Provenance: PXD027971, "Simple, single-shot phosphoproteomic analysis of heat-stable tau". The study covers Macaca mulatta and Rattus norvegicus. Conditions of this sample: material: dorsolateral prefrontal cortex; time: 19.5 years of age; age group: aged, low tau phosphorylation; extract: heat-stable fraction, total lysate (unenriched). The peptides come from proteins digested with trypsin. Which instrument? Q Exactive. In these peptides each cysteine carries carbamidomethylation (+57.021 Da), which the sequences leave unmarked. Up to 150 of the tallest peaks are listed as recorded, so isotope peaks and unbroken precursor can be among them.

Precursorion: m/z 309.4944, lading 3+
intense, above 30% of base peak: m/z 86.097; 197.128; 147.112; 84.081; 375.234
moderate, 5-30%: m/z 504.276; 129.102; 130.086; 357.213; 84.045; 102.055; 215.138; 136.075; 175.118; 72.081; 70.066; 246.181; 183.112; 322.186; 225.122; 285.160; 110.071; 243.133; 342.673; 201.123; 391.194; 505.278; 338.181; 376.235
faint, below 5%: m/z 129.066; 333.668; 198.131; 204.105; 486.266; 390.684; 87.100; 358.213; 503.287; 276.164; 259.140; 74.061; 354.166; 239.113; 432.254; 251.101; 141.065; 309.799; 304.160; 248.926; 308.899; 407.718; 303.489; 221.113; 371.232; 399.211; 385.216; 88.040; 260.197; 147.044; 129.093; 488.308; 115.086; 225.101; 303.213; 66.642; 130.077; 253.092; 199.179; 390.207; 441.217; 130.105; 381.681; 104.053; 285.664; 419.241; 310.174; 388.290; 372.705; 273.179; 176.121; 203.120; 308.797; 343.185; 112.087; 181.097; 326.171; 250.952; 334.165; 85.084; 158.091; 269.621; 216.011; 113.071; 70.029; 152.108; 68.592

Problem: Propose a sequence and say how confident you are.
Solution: ELDHERK - near certain

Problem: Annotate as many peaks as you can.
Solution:
m/z 74.061: y1^2
m/z 84.045: Imm-E-H2O
m/z 84.081: Imm-K-NH3
m/z 85.084: Imm-K-NH3 iso1
m/z 86.097: Imm-L/I
m/z 87.100: Imm-L/I iso1
m/z 88.040: Imm-D
m/z 102.055: a1
m/z 110.071: Imm-H
m/z 112.087: Imm-R-NH3
m/z 129.102: y1-H2O
m/z 130.086: y1-NH3
m/z 130.105: y1-H2O iso1
m/z 147.112: y1
m/z 152.108: y2^2
m/z 215.138: a2
m/z 225.122: b2-H2O
m/z 243.133: b2
m/z 253.092: internal-DH
m/z 285.160: y4^2
m/z 285.664: y4^2 iso1
m/z 303.213: y2
m/z 303.489: precursor-H2O^3
m/z 333.668: y5-H2O^2
m/z 334.165: y5-NH3^2
m/z 342.673: y5^2
m/z 381.681: b6-H2O^2
m/z 390.207: y6-H2O^2
m/z 390.684: b6^2
m/z 399.211: y6^2
m/z 432.254: y3

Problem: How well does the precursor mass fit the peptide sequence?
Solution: Error -0.4 ppm vs. calculated m/z 309.4945.

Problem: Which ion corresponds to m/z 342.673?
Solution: What appears at m/z 342.673 is y5^2, namely the last 5 residues (DHERK), charge 2+.

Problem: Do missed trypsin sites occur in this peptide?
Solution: No cut occurred after R6, so the count is 1.